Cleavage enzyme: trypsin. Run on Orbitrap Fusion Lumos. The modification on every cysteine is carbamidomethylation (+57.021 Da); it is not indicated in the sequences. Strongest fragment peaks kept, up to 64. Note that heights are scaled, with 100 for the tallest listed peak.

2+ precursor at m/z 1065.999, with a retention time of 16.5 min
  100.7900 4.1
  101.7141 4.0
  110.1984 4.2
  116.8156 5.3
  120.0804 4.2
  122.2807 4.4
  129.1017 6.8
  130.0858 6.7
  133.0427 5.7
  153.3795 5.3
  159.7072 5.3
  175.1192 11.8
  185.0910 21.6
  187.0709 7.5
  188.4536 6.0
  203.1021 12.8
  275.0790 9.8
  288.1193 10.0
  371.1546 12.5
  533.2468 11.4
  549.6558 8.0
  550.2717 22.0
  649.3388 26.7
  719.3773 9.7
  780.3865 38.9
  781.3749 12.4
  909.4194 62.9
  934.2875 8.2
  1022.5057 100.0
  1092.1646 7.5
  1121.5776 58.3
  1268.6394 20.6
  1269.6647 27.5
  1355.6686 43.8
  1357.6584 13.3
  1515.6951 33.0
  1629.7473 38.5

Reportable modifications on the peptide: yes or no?
Negative.

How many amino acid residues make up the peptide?
18 residues in total.

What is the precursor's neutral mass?
Using (m/z − 1.00728) × 2, the mass is 2129.983 Da.

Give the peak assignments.
120.0804 Imm-F; 133.0427 Imm-C(cam); 175.1192 y1; 185.0910 b2-H2O; 187.0709 internal EG; 203.1021 b2; 275.0790 internal NC; 288.1193 internal TEG; 371.1546 b4-H2O; 533.2468 y4-NH3; 550.2717 y4; 649.3388 y5; 780.3865 y6; 909.4194 y7; 1022.5057 y8; 1121.5776 y9; 1268.6394 y10; 1355.6686 y11; 1515.6951 y12; 1629.7473 y13

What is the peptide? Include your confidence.
TTEGLNCSFVLEMVNNFR
Est. probability: 0.99

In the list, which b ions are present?
b2.